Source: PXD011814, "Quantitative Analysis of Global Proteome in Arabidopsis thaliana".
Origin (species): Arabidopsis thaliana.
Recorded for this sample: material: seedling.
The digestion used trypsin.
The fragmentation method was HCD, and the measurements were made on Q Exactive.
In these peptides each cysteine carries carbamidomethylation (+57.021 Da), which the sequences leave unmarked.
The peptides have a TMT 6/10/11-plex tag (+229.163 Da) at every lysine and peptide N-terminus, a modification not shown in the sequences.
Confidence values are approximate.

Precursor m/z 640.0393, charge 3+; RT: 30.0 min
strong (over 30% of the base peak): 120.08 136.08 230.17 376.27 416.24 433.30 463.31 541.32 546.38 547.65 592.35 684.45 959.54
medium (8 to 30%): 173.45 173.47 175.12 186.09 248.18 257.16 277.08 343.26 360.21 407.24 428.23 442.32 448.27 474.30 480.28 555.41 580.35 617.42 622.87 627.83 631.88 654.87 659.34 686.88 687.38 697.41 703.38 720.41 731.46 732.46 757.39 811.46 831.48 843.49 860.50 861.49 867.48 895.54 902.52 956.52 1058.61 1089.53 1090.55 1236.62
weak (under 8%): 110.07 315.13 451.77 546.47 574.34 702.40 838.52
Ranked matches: {"IVLEM[+15.9949]AGVENALGK": "confident, 99%"}
Modifications: oxidation on M5
Elemental formula: C79[13C]8H150N18[15N]2O25S
Calculated mass: 1917.1011 Da
Precursor mass error: -2.6 ppm
Intensity explained: 40%
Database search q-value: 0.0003
Precursor neutral mass: 1917.096 Da
Peak identities:
- tag ion, 230.17
- internal ENA, 315.13
- b1, 343.26
- y1, 376.27
- y2, 433.30
- b2, 442.32
- y3, 546.38
- b3, 555.41
- y4, 617.42
- b4, 684.45
- y5, 731.46
- b5, 831.48
- b6-64, 838.52
- y6-17, 843.49
- y6, 860.50
- b6, 902.52
- b7, 959.54
- b8, 1058.61